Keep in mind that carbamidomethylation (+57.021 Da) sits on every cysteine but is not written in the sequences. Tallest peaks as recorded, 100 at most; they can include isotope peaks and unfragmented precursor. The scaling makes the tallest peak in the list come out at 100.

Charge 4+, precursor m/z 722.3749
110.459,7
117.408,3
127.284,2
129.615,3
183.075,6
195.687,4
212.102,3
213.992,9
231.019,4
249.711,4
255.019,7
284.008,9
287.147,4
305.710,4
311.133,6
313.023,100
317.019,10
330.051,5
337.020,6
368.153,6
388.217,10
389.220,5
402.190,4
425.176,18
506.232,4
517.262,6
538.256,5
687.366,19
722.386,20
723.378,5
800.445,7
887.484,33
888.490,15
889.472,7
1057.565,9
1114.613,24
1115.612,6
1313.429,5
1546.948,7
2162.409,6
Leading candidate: EAGVPAEFSIWTREAGAGGLSIAVEGPSK
Assignment confidence: toss-up, 60%
Competing matches: another sequence or form, toss-up, 40%
Measured neutral mass: 2885.470 Da
Fragment matches:
y4	388.217
y5 +E	517.262
y7 +AV	687.366
y8 +I	800.445
y9 +S	887.484
y12 +GGL	1114.613
b2-18	183.075
y4 iso1	389.220
y9 iso1	888.490
y12 iso1	1115.612

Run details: Sample organism: Homo sapiens. Note that fragmentation was by HCD.